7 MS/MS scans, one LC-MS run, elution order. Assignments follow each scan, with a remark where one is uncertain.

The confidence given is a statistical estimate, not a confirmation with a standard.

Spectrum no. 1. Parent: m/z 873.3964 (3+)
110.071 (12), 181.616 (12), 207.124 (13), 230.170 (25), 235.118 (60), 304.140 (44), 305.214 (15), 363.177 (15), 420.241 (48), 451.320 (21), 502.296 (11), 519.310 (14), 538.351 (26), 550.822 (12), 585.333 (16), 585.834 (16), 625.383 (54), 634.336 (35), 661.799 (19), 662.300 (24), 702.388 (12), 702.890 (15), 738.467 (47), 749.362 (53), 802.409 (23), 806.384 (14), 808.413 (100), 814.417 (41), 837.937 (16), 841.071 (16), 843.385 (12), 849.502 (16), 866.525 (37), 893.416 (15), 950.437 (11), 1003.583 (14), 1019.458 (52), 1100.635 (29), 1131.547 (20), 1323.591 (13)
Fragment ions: 451.32 -> y1, 538.35 -> y2, 625.38 -> y3, 738.47 -> y4, 866.53 -> y5, 1003.58 -> y6, 502.30 -> y6++, 1100.64 -> y7, 550.82 -> y7++, 420.24 -> b1, 519.31 -> b2, 634.34 -> b3, 749.36 -> b4, 806.38 -> b5, 893.42 -> b6, 950.44 -> b7, 849.50 -> y5-NH3, 585.33 -> y8-H3PO4++, 702.39 -> y10-H3PO4++, 1019.46 -> b8-H3PO4, 207.12 -> internal-PH-CO, 235.12 -> internal-PH, 363.18 -> internal-PHQ, 110.07 -> H immonium, 305.21 -> cleaved tag, 585.83 -> y8-H3PO4++ M+1, 702.89 -> y10-H3PO4++ M+1
Best match: [TMTpro]-DVDDGSGS[Phospho]PHS[Phospho]PHQLSSK[TMTpro], very strong
Modified residues: a TMTpro tag on the N-terminus, phosphorylation on S8, phosphorylation on S11 and a TMTpro tag on K18 | Precursor mass error: -1.3 ppm | Source protein: Serine/threonine-protein kinase WNK1 (WNK1, Q9H4A3) | Protein positions: 2022-2039 | Order not fixed by the main ion series: S8-S11

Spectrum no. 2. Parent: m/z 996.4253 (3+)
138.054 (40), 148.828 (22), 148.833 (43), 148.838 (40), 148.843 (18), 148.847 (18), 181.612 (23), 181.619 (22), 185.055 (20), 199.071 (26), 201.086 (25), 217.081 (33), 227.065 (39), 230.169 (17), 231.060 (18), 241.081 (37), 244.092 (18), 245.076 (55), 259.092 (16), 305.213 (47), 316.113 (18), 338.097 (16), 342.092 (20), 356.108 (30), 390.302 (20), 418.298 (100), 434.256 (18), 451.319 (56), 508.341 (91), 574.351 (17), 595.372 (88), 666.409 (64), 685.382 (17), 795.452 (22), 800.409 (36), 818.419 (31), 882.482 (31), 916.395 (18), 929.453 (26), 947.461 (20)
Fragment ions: 451.32 -> y1, 508.34 -> y2, 595.37 -> y3, 666.41 -> y4, 795.45 -> y5, 882.48 -> y6, 418.30 -> b1, 916.40 -> b5, 574.35 -> b3-H3PO4, 818.42 -> b5-H3PO4, 947.46 -> b6-H3PO4, 390.30 -> a1, 199.07 -> internal-SE-H2O, 201.09 -> internal-EA, 217.08 -> internal-SE, 227.07 -> internal-ED-H2O, 231.06 -> internal-DD, 241.08 -> internal-EE-H2O, 244.09 -> internal-DQ, 245.08 -> internal-ED, 259.09 -> internal-EE, 316.11 -> internal-DEA, 305.21 -> cleaved tag
Best match: [TMTpro]-LSS[Phospho]EDEEEDEAEDDQSEASGK[TMTpro], moderate; [TMTpro]-LS[Phospho]SEDEEEDEAEDDQSEASGK[TMTpro], very weak
Source protein: Neuroguidin (NGDN, Q8NEJ9) | Protein positions: 141-161

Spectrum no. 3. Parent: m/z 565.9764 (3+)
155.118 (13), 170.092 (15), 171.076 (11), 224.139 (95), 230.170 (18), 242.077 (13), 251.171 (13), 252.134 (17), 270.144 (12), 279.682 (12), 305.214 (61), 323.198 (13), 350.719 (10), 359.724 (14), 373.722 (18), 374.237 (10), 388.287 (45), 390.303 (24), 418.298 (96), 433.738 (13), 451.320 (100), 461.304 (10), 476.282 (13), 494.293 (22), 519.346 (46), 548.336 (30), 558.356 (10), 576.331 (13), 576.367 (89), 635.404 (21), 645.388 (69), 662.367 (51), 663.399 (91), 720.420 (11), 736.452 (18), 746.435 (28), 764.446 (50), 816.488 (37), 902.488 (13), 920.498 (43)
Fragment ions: 451.32 -> y1, 418.30 -> b1, 519.35 -> b2, 576.37 -> b3, 663.40 -> b4, 764.45 -> b5, 548.34 -> y2-NH3, 374.24 -> y4-H3PO4++, 558.36 -> b3-H2O, 645.39 -> b4-H2O, 746.44 -> b5-H2O, 920.50 -> b7-H3PO4, 390.30 -> a1, 635.40 -> a4, 736.45 -> a5, 305.21 -> cleaved tag
Best match: [TMTpro]-LTGSTSS[Phospho]LNK[TMTpro], strong; [TMTpro]-LTGSTS[Phospho]SLNK[TMTpro], very weak
Modified residues: a TMTpro tag on the N-terminus, phosphorylation on S7 and a TMTpro tag on K10 | Precursor mass error: -1.6 ppm | Source protein: Exocyst complex component 1 (EXOC1, Q9NV70) | Protein positions: 467-476 | Order not fixed by the main ion series: S6-N9

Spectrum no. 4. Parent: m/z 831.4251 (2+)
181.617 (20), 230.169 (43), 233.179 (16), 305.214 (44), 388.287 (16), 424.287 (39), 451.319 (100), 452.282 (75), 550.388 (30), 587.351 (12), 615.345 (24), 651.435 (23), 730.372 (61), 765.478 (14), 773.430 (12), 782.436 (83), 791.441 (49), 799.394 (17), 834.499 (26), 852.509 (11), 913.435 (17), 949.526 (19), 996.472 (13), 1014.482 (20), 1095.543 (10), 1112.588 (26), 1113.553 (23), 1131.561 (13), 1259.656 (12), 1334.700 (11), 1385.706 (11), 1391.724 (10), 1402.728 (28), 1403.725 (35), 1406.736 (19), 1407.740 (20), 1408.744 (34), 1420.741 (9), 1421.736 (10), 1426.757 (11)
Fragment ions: 451.32 -> y1, 550.39 -> y2, 651.44 -> y3, 765.48 -> y4, 452.28 -> b1, 615.35 -> b2, 730.37 -> b3, 834.50 -> y5-H3PO4, 949.53 -> y6-H3PO4, 1112.59 -> y7-H3PO4, 799.39 -> b4-H3PO4, 913.44 -> b5-H3PO4, 1014.48 -> b6-H3PO4, 1113.55 -> b7-H3PO4, 424.29 -> a1, 587.35 -> a2, 782.44 -> prec-H3PO4++, 305.21 -> cleaved tag
Best match: [TMTpro]-FYDS[Phospho]NTVK[TMTpro], very strong
Modified residues: a TMTpro tag on the N-terminus, phosphorylation on S4 and a TMTpro tag on K8 | Precursor mass error: -0.1 ppm | Source protein: Serine/threonine-protein kinase PAK 2 (PAK2, Q13177) | Protein positions: 129-136 | Order not fixed by the main ion series: none

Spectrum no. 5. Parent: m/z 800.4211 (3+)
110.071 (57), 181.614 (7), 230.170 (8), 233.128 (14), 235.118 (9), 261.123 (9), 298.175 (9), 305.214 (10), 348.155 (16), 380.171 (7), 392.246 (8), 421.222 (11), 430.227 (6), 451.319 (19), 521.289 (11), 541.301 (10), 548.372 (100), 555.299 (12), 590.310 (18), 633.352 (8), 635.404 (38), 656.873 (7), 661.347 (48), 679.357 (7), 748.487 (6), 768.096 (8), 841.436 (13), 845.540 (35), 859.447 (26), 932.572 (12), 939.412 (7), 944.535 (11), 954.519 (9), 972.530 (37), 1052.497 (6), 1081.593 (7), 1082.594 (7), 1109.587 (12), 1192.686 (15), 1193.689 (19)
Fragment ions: 451.32 -> y1, 548.37 -> y2, 635.40 -> y3, 748.49 -> y4, 845.54 -> y5, 932.57 -> y6, 1192.69 -> y8, 392.25 -> b1, 521.29 -> b2, 590.31 -> b3-H3PO4, 661.35 -> b4-H3PO4, 859.45 -> b6-H3PO4, 939.41 -> b6-H2O, 972.53 -> b7-H3PO4, 1052.50 -> b7-H2O, 1109.59 -> b8-H3PO4, 555.30 -> b8-H3PO4++, 233.13 -> internal-PY-CO, 235.12 -> internal-HP, 261.12 -> internal-PY, 298.18 -> internal-SPL, 348.16 -> internal-PYS, 110.07 -> H immonium, 305.21 -> cleaved tag, 1193.69 -> y8 M+1
Best match: [TMTpro]-SES[Phospho]APTLHPYSPLSPK[TMTpro], strong; [TMTpro]-SESAPT[Phospho]LHPYSPLSPK[TMTpro], very weak
Modified residues: a TMTpro tag on the N-terminus, phosphorylation on S3 and a TMTpro tag on K16 | Precursor mass error: -0.7 ppm | Source protein: RelA-associated inhibitor (PPP1R13L, Q8WUF5) | Protein positions: 100-115 | Order not fixed by the main ion series: S3-H8, P9-Y10

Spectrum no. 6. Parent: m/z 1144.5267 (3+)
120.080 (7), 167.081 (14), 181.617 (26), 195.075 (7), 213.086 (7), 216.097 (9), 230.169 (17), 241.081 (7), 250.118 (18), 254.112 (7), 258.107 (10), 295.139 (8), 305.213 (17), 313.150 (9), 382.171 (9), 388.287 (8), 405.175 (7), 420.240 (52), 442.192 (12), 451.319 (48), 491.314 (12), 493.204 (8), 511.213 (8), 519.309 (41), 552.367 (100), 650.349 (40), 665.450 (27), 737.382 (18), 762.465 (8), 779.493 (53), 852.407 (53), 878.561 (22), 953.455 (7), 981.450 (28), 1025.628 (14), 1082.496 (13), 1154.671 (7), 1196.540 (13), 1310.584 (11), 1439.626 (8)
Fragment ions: 451.32 -> y1, 552.37 -> y2, 665.45 -> y3, 779.49 -> y4, 878.56 -> y5, 1025.63 -> y6, 1154.67 -> y7, 420.24 -> b1, 519.31 -> b2, 650.35 -> b3, 737.38 -> b4, 852.41 -> b5, 981.45 -> b6, 1082.50 -> b7, 1196.54 -> b8, 1310.58 -> b9, 1439.63 -> b10, 762.47 -> y4-NH3, 491.31 -> a2, 953.46 -> a6, 216.10 -> internal-TN, 258.11 -> internal-QE, 295.14 -> internal-PSQ-H2O, 313.15 -> internal-PSQ, 405.18 -> internal-QEF, 442.19 -> internal-PSQE, 120.08 -> F immonium, 305.21 -> cleaved tag
Best match: [TMTpro]-DVMSDETNNEETES[Phospho]PSQEFVNITK[TMTpro], moderate; [TMTpro]-DVMSDETNNEETESPS[Phospho]QEFVNITK[TMTpro], very weak; [TMTpro]-DVMSDETNNEET[Phospho]ESPSQEFVNITK[TMTpro], very weak
Source protein: Microtubule-associated protein 1B (MAP1B, P46821) | Protein positions: 1141-1164

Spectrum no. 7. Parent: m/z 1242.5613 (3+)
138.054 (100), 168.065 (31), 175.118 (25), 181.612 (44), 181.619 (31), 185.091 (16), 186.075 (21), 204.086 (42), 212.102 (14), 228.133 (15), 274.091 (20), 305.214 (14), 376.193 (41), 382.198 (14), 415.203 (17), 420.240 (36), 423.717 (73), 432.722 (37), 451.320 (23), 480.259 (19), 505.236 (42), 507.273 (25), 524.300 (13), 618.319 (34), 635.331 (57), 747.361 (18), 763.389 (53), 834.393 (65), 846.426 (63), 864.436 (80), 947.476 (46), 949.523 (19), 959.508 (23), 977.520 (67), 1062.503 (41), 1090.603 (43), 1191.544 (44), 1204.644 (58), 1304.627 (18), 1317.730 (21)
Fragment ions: 175.12 -> y1, 376.19 -> y3, 505.24 -> y4, 618.32 -> y5, 747.36 -> y6, 834.39 -> y7, 947.48 -> y8, 1062.50 -> y9, 1191.54 -> y10, 1304.63 -> y11, 420.24 -> b1, 507.27 -> b2, 635.33 -> b3, 763.39 -> b4, 864.44 -> b5, 977.52 -> b6, 1090.60 -> b7, 1204.64 -> b8, 1317.73 -> b9, 846.43 -> b5-H2O, 959.51 -> b6-H2O, 949.52 -> a6, 228.13 -> internal-IN, 305.21 -> cleaved tag
Best match: [TMTpro]-DSQQTLINIPS[Phospho]LNDS[Phospho]DSEIEDISEIESNR, very weak; [TMTpro]-DSQQTLINIPSLNDS[Phospho]DS[Phospho]EIEDISEIESNR, very weak; [TMTpro]-DSQQTLINIPS[Phospho]LNDSDS[Phospho]EIEDISEIESNR, very weak
Source protein: Tight junction protein 2 (TJP2, Q9UDY2) | Protein positions: 384-412

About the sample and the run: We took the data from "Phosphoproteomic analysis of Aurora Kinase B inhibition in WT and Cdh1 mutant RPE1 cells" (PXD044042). Derived from Homo sapiens. The study asks how inhibition of Aurora kinase B with barasertib changes protein phosphorylation in wild-type and Cdh1 mutant RPE1 cells. Conditions were multiplexed with TMT16 labelling, and phosphopeptides were enriched and analysed; both runs hold the pooled labelled mix. The digestion used trypsin. Fragmentation: HCD; instrument: Orbitrap Eclipse.